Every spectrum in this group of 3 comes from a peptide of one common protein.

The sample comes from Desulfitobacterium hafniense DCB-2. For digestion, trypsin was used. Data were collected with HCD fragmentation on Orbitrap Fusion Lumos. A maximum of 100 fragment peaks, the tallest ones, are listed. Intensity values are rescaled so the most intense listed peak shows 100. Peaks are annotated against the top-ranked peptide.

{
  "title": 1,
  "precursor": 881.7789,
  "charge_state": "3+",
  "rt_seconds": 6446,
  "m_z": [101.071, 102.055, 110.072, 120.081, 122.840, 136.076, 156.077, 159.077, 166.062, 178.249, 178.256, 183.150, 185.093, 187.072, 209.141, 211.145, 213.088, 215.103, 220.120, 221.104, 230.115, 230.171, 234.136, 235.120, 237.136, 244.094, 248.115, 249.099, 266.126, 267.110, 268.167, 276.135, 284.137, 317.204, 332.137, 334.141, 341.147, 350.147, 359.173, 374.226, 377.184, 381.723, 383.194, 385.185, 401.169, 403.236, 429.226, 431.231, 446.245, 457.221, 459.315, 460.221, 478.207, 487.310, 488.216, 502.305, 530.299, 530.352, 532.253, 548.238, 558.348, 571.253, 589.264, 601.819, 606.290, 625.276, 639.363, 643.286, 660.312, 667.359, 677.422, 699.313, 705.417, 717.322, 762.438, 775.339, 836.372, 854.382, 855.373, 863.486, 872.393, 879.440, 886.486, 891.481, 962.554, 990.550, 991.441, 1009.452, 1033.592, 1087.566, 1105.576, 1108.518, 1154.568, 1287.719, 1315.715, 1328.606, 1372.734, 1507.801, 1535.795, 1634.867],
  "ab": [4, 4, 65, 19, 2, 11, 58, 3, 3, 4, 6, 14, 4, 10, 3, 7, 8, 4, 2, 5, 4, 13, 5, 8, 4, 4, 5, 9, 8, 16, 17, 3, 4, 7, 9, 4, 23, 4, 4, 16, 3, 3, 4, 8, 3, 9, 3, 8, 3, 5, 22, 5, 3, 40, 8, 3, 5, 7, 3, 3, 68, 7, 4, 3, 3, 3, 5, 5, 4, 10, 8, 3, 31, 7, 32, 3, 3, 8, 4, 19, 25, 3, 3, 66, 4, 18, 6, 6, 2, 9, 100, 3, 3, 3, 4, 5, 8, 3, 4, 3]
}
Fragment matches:
m/z 101.07: imm(Q)
m/z 102.06: imm(E)
m/z 110.07: imm(H)
m/z 120.08: imm(F)
m/z 136.08: imm(Y)
m/z 156.08: y1
m/z 159.08: internal-GE-CO
m/z 183.15: internal-PL-CO
m/z 185.09: internal-DP-CO
m/z 187.07: internal-GE
m/z 209.14: internal-VH-CO
m/z 211.15: internal-PL
m/z 213.09: internal-DP
m/z 215.10: internal-VD
m/z 230.12: internal-TQ
m/z 230.17: intact tag
m/z 235.12: internal-HP
m/z 237.14: internal-VH
m/z 244.09: internal-DQ
m/z 266.13: y2-H2O
m/z 267.11: y2-NH3
m/z 268.17: internal-PLG
m/z 276.14: internal-QF
m/z 284.14: y2
m/z 317.20: b1
m/z 334.14: internal-FGE
m/z 341.15: internal-PDQ
m/z 350.15: internal-HPD
m/z 359.17: internal-QFT-H2O
m/z 374.23: b2
m/z 377.18: internal-QFT
m/z 383.19: internal-DPLG
m/z 385.19: y3
m/z 401.17: internal-GEVD
m/z 431.23: internal-PLGY
m/z 457.22: internal-GYVH
m/z 459.32: a3
m/z 478.21: internal-HPDQ
m/z 487.31: b3
m/z 488.22: internal-PDQF
m/z 530.30: internal-PLGYV
m/z 530.35: a4
m/z 532.25: y4
m/z 558.35: b4
m/z 589.26: internal-PDQFT
m/z 643.29: y5-NH3
m/z 660.31: y5
m/z 667.36: internal-PLGYVH
m/z 677.42: a5
m/z 705.42: b5
m/z 717.32: internal-PDQFTQ
m/z 762.44: b6
m/z 775.34: y6
m/z 854.38: y7-H2O
m/z 855.37: y7-NH3
m/z 863.49: a7
m/z 872.39: y7
m/z 891.48: b7
m/z 962.55: a8
m/z 990.55: b8
m/z 991.44: y8-H2O
m/z 1009.45: y8
m/z 1087.57: b9-H2O
m/z 1105.58: b9
m/z 1108.52: y9
m/z 1287.72: a11
m/z 1315.72: b11
m/z 1328.61: y11
m/z 1372.73: b12
m/z 1507.80: a13
m/z 1535.80: b13
m/z 1634.87: b14
Best hit: (+229.16)-SGIAFGEVDPLGYVHPDQFTQH - confident

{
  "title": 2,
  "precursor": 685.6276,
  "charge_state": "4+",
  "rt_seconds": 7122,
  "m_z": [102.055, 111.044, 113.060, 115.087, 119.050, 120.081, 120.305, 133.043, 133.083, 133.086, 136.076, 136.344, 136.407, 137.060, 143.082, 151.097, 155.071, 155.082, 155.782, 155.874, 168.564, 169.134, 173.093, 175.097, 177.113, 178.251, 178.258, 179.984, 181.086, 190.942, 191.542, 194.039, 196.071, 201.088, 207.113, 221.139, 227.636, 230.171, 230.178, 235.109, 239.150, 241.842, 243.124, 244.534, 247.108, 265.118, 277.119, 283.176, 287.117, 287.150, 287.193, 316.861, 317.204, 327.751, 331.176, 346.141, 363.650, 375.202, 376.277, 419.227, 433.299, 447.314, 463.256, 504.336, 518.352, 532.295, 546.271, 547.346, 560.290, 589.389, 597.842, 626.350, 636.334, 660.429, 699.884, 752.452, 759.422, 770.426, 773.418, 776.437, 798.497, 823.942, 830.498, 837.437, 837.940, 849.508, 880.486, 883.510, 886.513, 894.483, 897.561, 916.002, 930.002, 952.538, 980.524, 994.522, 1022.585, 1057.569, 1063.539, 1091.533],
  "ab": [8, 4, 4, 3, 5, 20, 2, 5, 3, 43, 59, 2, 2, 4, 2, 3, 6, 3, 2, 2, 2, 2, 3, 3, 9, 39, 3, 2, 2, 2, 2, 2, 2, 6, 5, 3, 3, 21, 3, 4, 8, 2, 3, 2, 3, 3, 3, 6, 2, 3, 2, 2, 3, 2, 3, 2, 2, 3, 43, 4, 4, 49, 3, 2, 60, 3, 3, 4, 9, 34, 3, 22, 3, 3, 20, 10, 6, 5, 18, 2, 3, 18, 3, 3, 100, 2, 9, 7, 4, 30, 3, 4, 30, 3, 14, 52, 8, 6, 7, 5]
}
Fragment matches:
m/z 102.06: imm(E)
m/z 115.09: internal-AA-CO
m/z 120.08: imm(F)
m/z 136.08: imm(Y)
m/z 143.08: internal-AA
m/z 173.09: internal-AE-CO
m/z 201.09: internal-AE
m/z 207.11: internal-YA-CO
m/z 230.17: intact tag
m/z 235.11: internal-YA
m/z 277.12: internal-FE
m/z 317.20: b1
m/z 376.28: y1
m/z 447.31: y2
m/z 518.35: y3
m/z 532.30: a4
m/z 560.29: b4
m/z 589.39: y4
m/z 626.35: b10++
m/z 699.88: b11++
m/z 752.45: y5
m/z 770.43: b6
m/z 773.42: b12++
m/z 837.94: b13++
m/z 883.51: b7
m/z 894.48: b14++
m/z 930.00: b15++
m/z 952.54: y7
m/z 994.52: b16++
m/z 1022.59: b8-NH3
Best hit: (+229.16)-SGGEPLIRPDFFELAEYAAAK(+229.16) - confident

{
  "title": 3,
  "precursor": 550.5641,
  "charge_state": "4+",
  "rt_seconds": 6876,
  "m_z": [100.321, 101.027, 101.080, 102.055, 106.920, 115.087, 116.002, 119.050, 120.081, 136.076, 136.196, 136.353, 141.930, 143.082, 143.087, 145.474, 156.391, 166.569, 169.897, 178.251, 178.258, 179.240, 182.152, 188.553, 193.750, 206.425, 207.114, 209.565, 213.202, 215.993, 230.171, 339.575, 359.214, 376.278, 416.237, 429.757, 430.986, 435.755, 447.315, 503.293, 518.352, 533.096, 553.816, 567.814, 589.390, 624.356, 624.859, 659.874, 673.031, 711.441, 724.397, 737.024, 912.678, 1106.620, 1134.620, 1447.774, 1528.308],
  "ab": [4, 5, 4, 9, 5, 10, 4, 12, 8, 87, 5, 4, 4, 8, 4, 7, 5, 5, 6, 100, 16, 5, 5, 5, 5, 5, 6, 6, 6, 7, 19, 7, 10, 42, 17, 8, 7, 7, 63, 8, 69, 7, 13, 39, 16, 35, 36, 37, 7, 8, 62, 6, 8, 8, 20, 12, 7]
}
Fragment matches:
m/z 102.06: imm(E)
m/z 115.09: internal-AA-CO
m/z 120.08: imm(F)
m/z 136.08: imm(Y)
m/z 143.08: internal-AA
m/z 230.17: intact tag
m/z 376.28: y1
m/z 429.76: b5++
m/z 447.32: y2
m/z 503.29: b6++
m/z 518.35: y3
m/z 567.81: b7++
m/z 589.39: y4
m/z 624.36: b8++
m/z 624.86: b8++ isotope
m/z 659.87: b9++
m/z 711.44: b4
m/z 724.40: b10++
m/z 1106.62: a7
m/z 1134.62: b7
m/z 1447.77: b10
Best hit: (+229.16)-IRPDFFELAEYAAAK(+229.16) - confident

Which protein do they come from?
Mycofactocin maturase MftC (Dhaf_3352, B8G2M0).

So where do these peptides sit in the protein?
SGGEPLIRPDFFELAEYAAAK (90-110), IRPDFFELAEYAAAK (96-110), SGIAFGEVDPLGYVHPDQFTQH (292-313).

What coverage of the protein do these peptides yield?
11% coverage, from 43 of 391 residues.